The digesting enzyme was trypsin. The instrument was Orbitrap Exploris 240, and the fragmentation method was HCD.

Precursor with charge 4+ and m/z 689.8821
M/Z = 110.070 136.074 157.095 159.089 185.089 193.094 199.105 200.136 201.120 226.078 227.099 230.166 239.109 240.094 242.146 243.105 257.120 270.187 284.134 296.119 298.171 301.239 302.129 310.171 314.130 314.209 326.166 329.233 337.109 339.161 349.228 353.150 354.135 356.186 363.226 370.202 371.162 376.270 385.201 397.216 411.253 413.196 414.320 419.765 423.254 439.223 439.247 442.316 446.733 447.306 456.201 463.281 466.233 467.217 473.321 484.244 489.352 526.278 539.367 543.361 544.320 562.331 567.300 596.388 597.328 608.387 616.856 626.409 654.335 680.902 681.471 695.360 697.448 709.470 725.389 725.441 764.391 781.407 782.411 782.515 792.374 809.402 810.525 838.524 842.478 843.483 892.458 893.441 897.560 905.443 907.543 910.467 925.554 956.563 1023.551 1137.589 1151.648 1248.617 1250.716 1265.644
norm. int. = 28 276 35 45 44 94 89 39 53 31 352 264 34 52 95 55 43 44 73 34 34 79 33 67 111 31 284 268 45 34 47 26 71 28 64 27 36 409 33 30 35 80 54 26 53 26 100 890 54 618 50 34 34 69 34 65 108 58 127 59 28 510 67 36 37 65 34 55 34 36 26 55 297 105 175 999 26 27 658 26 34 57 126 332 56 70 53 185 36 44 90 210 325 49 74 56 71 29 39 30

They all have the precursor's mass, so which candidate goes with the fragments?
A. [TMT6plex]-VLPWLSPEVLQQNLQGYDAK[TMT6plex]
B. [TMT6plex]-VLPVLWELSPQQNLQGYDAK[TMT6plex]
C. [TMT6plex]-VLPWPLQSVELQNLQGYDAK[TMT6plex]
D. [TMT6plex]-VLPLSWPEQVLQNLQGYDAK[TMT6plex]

Best fit: A
How many b and y ions does each candidate match? 17 for A, 12 for B, 13 for C and 14 for D.

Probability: 0.99
Fragment assignments: 376.270 is y(1) +K[TMT6plex] | 447.306 is y(2) +A | 562.331 is y(3) +D | 725.389 is y(4) +Y | 782.411 is y(5) +G | 910.467 is y(6) +Q | 1023.551 is y(7) +L | 1137.589 is y(8) +N | 1265.644 is y(9) +Q | 329.233 is b(1) +[TMT6plex]-V | 442.316 is b(2) +L | 539.367 is b(3) +P | 725.441 is b(4) +W | 838.524 is b(5) +L | 925.554 is b(6) +S | 1151.648 is b(8) +PE | 1250.716 is b(9) +V | 544.320 is y(3)-H2O | 892.458 is y(6)-H2O | 893.441 is y(6)-NH3 | 446.733 is y(6)-H2O++ | 1248.617 is y(9)-NH3 | 907.543 is b(6)-H2O | 301.239 is a(1) | 414.320 is a(2) | 697.448 is a(4) | 810.525 is a(5) | 897.560 is a(6) | 157.095 is SP-CO internal | 185.089 is SP internal | 199.105 is PE-CO internal | 201.120 is LS internal | 227.099 is PE internal | 242.146 is LQ internal | 243.105 is QN internal | 257.120 is QQ internal | 284.134 is PW internal | 296.119 is SPE-H2O internal | 298.171 is LSP internal | 314.130 is SPE internal | 326.166 is PEV internal | 356.186 is QNL internal | 370.202 is LQQ internal | 371.162 is QQN internal | 397.216 is LPW internal | 413.196 is SPEV internal | 439.247 is PEVL internal | 484.244 is PWLS internal | 695.360 is PEVLQQ internal | 136.074 is Imm-Y | 159.089 is Imm-W | 230.166 is cleaved tag